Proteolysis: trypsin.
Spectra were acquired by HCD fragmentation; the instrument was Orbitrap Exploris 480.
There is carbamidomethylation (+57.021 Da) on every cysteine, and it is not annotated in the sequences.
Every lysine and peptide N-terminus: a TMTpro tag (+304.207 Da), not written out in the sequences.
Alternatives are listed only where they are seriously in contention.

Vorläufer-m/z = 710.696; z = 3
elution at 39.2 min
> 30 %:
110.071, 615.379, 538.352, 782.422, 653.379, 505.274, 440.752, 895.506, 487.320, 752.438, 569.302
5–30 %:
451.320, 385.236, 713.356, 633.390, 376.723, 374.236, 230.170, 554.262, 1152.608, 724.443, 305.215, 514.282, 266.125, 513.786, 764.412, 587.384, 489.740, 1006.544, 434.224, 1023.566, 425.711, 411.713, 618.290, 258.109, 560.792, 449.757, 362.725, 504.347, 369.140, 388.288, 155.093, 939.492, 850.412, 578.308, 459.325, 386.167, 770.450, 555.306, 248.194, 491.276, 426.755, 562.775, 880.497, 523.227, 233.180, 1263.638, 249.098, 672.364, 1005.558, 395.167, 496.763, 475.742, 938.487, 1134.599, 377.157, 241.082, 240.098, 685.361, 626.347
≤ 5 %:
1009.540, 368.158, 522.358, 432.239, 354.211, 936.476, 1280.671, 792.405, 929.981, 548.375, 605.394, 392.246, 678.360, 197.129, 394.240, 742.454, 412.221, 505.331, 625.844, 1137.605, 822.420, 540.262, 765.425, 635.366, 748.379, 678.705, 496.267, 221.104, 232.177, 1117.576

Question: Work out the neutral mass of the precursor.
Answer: 2129.066 Da [(m/z − 1.00728) × 3].

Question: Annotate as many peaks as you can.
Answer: y1 +K 451.320, y2 +S 538.352, y3 +D 653.379, y4 +E 782.422, y5 +L 895.506, y6 +Q 1023.566, y7 +E 1152.608, y8 +Q 1280.671, b3 +S(ph)LQ 713.356, b4 +H 850.412, b4++ 425.711, b5++ +Q 489.740, b6++ +E 554.262, b7++ +Q 618.290, y3-H2O 635.366, y4-H2O 764.412, y6-H2O 1005.558, y6-NH3 1006.544, y7-H2O 1134.599, y8-NH3 1263.638, b2-H3PO4 487.320, b3-H3PO4 615.379, b4-H3PO4 752.438, b4-H3PO4++ 376.723, b5-H3PO4 880.497, b5-H3PO4++ 440.752, b6-H3PO4 1009.540, b6-H3PO4++ 505.274, b7-H3PO4 1137.605, b7-H3PO4++ 569.302, b8-H3PO4++ 625.844, a3 685.361, a4 822.420, int. QE-H2O 240.098, int. QE 258.109, int. QH 266.125, int. QEQ-H2O 368.158, int. HQE-H2O 377.157, int. QEQ 386.167, int. HQE 395.167, int. QHQE 523.227, H immonium 110.071, tag ion 305.215, b8-H3PO4++ isotope 626.347

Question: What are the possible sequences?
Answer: S(ph)LQHQEQLEDSK
Estimated probability: 0.99

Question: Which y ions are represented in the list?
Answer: y1, y2, y3, y4, y5, y6, y7 and y8.

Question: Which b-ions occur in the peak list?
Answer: b3, b4, b5, b6 and b7.

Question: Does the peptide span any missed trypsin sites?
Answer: Missed sites: 0.

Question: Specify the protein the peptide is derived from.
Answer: Protein PIMREG (PIMREG, Q9BSJ6), residues 16 to 27.